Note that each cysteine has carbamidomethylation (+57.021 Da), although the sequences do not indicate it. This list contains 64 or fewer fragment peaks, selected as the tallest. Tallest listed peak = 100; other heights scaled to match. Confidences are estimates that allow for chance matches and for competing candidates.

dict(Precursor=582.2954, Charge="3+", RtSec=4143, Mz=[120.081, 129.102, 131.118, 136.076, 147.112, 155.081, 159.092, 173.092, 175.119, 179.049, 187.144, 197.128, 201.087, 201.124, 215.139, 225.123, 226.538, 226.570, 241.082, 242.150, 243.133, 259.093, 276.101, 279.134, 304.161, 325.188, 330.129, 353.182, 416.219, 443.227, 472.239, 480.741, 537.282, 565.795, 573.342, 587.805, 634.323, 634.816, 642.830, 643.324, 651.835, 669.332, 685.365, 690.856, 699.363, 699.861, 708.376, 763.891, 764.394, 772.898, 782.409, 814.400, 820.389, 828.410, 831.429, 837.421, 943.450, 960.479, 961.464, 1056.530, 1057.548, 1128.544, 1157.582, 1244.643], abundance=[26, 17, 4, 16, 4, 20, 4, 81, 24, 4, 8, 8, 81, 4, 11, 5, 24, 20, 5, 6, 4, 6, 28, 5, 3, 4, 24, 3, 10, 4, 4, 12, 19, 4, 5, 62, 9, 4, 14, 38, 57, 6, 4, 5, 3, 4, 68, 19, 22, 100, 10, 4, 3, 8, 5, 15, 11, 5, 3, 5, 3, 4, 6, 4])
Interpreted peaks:
- 175.119: y1+ +R
- 304.161: y2+ +E
- 573.342: y4+ +LR
- 831.429: y6+ +EE
- 416.219: y6++
- 960.479: y7+ +E
- 480.741: y7++
- 537.282: y8++ +I
- 587.805: y9++ +T
- 651.835: y10++ +Q
- 708.376: y11++ +L
- 772.898: y12++ +E
- 837.421: y13++ +E
- 201.087: b2+ +AE
- 330.129: b3+ +E
- 685.365: y5-NH3+
- 814.400: y6-NH3+
- 943.450: y7-NH3+
- 1056.530: y8-NH3+
- 1157.582: y9-NH3+
- 642.830: y10-H2O++
- 643.324: y10-NH3++
- 699.861: y11-NH3++
- 763.891: y12-H2O++
- 828.410: y13-H2O++
- 173.092: a2+
- 187.144: internal TI-CO
- 197.128: internal TI-H2O
- 215.139: internal TI
- 225.123: internal EL-H2O
- 241.082: internal EE-H2O
- 242.150: internal LQ
- 243.133: internal EL
- 259.093: internal EE
- 472.239: internal ELQT
- 764.394: y12-H2O++ iso1
Assignment: AEELQTIEEELRER
Estimated confidence: 99%
Other contenders: none in contention
Mods: none | Matched intensity: 76% | From protein: Uncharacterized protein (Ferpe_1377, H9UD60) | Protein positions: 51-64 | Taxon: Fervidobacterium pennivorans | Cleavage: one end was not made by the enzyme

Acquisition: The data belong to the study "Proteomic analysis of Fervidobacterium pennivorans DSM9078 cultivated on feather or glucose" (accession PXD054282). The sample was obtained from Fervidobacterium pennivorans DSM 9078. Sample conditions: strain: DSM 9078; genome: CP003260. The proteins had been digested by trypsin. Tandem mass spectra were obtained on Orbitrap Exploris 480.